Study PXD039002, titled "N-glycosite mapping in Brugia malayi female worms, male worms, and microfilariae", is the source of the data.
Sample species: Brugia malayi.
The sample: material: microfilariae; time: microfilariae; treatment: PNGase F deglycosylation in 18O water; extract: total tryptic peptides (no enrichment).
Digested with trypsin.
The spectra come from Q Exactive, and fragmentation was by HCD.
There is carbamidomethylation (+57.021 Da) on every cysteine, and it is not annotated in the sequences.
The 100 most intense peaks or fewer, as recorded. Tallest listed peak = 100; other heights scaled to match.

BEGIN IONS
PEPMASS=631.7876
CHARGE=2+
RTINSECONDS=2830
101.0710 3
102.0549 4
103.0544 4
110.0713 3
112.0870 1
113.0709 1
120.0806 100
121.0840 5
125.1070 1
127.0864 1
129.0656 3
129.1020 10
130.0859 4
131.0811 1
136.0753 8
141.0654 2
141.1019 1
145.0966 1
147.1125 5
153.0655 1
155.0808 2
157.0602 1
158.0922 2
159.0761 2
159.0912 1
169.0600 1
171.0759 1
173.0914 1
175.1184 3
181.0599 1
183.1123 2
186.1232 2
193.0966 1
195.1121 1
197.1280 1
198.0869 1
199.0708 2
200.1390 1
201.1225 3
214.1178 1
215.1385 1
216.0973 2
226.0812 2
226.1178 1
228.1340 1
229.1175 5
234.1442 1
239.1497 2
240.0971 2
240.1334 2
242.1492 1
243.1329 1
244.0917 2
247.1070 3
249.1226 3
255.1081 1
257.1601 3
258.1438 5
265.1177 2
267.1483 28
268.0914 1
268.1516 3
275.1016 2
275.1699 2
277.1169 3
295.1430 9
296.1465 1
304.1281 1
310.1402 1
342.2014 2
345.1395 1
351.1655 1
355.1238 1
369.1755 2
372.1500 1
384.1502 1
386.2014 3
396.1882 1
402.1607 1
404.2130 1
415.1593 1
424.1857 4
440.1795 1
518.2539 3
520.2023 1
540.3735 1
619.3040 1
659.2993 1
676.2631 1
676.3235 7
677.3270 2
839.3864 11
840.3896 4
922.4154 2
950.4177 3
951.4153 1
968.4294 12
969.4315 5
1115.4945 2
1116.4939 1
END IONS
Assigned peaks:
101.0710 Q immonium
102.0549 E immonium
120.0806 F immonium
121.0840 F immonium iso1
129.1020 y1-H2O
130.0859 y1-NH3
131.0811 internal GT-CO
136.0753 Y immonium
141.0654 internal GT-H2O
147.1125 y1
159.0761 internal GT
198.0869 internal TN-H2O
216.0973 internal TN
226.0812 internal NE-H2O
244.0917 internal NE
249.1226 internal FE-CO
257.1601 y2-H2O
258.1438 y2-NH3
267.1483 a2
268.1516 a2 iso1
275.1699 y2
277.1169 internal FE
295.1430 b2
296.1465 b2 iso1
345.1395 internal TNE
372.1500 internal NEQ
386.2014 y3-H2O
396.1882 a3
402.1607 internal GTNE
404.2130 y3
424.1857 b3
440.1795 internal FEY
518.2539 y4
619.3040 y5
659.2993 y6-NH3
676.3235 y6
677.3270 y6 iso1
839.3864 y7
840.3896 y7 iso1
950.4177 y8-H2O
951.4153 y8-H2O iso1
968.4294 y8
969.4315 y8 iso1
1115.4945 y9
1116.4939 y9 iso1
Ranked matches:
- FFEYGTNEQK (secure)
Modifications: none
Elemental formula: C58H79N13O19
Calculated monoisotopic mass: 1261.5615 Da
Intensity explained: 77%
Backbone bonds with an ion: 9 of 9
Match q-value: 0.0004